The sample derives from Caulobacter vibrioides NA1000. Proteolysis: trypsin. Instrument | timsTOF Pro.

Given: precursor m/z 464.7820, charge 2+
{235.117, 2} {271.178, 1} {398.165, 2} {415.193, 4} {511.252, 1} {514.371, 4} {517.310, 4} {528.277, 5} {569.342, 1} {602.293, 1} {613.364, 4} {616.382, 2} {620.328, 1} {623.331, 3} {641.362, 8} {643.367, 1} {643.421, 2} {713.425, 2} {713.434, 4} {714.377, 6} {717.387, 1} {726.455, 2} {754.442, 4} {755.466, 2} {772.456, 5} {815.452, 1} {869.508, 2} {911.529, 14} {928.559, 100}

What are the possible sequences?
REELLLR
P(correct): 0.99

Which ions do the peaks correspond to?
* 271.178 = y2-NH3
* 398.165 = b3-NH3
* 415.193 = b3
* 511.252 = b4-NH3
* 514.371 = y4
* 528.277 = b4
* 613.364 = a5
* 641.362 = b5
* 726.455 = a6
* 754.442 = b6
* 772.456 = y6
* 928.559 = p

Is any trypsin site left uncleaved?
The peptide has 1, after R1.

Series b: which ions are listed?
b3, b4, b5 and b6.